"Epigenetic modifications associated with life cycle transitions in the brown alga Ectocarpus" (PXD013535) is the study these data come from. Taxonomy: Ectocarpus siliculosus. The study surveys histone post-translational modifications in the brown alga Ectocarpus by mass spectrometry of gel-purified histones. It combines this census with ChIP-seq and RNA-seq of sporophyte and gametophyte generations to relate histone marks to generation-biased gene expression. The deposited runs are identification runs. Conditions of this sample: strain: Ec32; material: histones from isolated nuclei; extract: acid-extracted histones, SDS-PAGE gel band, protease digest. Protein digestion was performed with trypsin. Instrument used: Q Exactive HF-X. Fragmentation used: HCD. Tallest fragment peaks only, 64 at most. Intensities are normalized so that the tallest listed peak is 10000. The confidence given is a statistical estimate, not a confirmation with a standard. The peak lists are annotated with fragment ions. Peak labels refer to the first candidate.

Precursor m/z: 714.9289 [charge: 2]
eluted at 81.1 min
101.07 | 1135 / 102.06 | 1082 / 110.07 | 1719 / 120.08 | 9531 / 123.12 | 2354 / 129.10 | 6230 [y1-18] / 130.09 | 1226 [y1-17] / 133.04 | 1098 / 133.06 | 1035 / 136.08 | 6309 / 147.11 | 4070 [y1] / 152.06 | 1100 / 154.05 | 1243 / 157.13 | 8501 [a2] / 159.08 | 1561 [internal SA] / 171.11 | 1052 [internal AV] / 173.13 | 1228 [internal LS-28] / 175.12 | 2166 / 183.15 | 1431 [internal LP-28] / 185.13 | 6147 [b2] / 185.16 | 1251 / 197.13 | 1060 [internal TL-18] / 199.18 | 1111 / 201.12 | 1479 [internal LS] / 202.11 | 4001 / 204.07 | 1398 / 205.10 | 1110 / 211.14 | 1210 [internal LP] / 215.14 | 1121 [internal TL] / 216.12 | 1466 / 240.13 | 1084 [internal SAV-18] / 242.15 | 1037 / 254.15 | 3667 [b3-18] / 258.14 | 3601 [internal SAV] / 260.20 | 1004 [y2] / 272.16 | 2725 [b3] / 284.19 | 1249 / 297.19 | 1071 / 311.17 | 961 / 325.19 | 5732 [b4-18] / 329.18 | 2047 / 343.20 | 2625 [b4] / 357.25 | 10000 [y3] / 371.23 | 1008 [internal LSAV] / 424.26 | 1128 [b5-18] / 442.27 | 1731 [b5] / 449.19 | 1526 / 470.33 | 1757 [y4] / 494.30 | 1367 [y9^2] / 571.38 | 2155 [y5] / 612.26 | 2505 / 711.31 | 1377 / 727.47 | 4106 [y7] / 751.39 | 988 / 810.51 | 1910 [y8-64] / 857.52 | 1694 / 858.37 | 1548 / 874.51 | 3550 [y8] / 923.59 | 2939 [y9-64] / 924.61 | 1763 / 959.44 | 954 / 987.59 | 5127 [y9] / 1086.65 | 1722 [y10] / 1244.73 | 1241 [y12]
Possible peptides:
  ALSAVLM[+15.9949]GVTLPLK (very high)
Modifications: oxidation on M7
Mass error: +0.8 ppm
Bonds covered: 11 of 13
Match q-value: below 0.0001
Organism: Ectocarpus siliculosus
Observed mass: 1427.843 Da